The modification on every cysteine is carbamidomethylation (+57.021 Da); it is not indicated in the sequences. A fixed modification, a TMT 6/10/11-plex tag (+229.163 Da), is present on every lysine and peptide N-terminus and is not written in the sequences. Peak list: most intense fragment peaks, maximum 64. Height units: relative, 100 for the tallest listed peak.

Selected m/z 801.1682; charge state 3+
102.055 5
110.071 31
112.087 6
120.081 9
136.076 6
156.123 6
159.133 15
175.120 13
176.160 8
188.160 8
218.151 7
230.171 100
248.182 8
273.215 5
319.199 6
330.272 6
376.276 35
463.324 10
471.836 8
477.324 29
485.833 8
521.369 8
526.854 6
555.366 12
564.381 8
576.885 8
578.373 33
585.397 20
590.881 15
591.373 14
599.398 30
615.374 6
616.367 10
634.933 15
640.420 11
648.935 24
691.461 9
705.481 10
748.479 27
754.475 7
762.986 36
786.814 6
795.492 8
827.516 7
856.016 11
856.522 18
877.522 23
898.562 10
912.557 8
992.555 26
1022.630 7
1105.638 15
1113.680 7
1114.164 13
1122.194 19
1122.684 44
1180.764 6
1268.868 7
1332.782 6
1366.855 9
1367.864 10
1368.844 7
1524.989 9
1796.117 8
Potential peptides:
* KRQVVGAVIDEGLTTK | 99%
Mods: only the fixed ones; Formula: C98[13C]12H192N25[15N]3O30; Error: +6.4 ppm; Share of listed intensity explained: 58%; Cleavages seen: 11 of 15; Order taken from the database: K1-V4, G6-A7
Annotation:
230.171: whole tag
762.986: b10^2
376.276: y1
578.373: y3
599.398: b7^2
477.324: y2
748.479: y5
992.555: y7
648.935: b8^2
877.522: y6
856.522: b12^2 isotope
590.881: b7-NH3^2
1105.638: y8
555.366: b6-NH3^2
856.016: b12^2
640.420: b8-NH3^2
705.481: b9^2
1524.989: b10
691.461: y4
912.557: b13^2
485.833: b4^2
795.492: precursor-NH3^3
827.516: b11^2
754.475: b10-NH3^2
1332.782: y11
526.854: b5-NH3^2
1180.764: b7-NH3
112.087: Imm-R-NH3
102.055: Imm-E

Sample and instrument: The analysed material came from Mus musculus. The study asks how a stem-loop in the 5' UTR of mouse Hoxa9 mRNA recruits ribosomes through rRNA expansion segment ES9S. RNA-protein complexes were pulled down with 4xS1m-aptamer fusion RNAs (Hoxa9 elements P3 and P4 in C3H/10T1/2 cell lysate; Hoxa9 IRES180 and an unrelated viral IRES in E11.5 embryo lysate) against an aptamer-only control, and quantified by TMT 6plex. Conditions of this sample: strain: C3H/10T1/2; material: cell lysate; extract: 4xS1m aptamer RNA pulldown, RNase A eluate. Digestion was done with trypsin. Spectra were acquired by HCD fragmentation; the instrument was LTQ Orbitrap Elite.